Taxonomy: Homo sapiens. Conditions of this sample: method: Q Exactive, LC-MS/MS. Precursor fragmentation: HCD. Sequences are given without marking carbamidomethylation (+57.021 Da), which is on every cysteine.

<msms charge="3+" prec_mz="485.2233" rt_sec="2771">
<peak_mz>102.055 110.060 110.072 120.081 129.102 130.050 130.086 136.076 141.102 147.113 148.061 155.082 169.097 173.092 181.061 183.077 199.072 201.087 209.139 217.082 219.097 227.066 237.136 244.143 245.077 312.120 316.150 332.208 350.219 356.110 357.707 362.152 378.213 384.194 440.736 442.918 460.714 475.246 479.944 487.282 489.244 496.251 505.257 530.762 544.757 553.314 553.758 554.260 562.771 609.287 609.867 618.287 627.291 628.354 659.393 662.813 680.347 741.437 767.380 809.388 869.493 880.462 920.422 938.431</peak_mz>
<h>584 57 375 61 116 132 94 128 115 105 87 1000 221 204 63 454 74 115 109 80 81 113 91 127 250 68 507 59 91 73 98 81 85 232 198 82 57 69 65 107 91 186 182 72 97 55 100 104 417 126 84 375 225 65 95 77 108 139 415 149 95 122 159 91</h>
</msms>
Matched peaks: 102.055: a1; 110.072: imm. H; 130.050: y1-H2O; 141.102: int PA-CO; 148.061: y1; 169.097: int PA; 173.092: a2; 183.077: b2-H2O; 201.087: b2; 217.082: int ED-CO; 219.097: y2; 227.066: int ED-H2O; 245.077: int ED; 312.120: b3-H2O; 316.150: y3; 384.194: y7²⁺; 440.736: y8²⁺; 496.251: y9-H2O²⁺; 505.257: y9²⁺; 554.260: y10-NH3²⁺; 562.771: y10²⁺; 609.287: b11-H2O²⁺; 618.287: b11²⁺; 627.291: y11²⁺; 662.813: y12²⁺; 680.347: y6; 767.380: y7; 880.462: y8
Top candidate: EAEDELSARHPAE - 99%
Calculated monoisotopic mass: 1452.6481 Da | Precursor error: -0.0 ppm | Share of listed intensity explained: 60% | Backbone bonds with an ion: 10 of 12 | Protein match: Lon protease homolog, mitochondrial (LONP1, P36776) | Protein positions: 245-257 | Protein's organism: Homo sapiens | Order taken from the database: A8-H10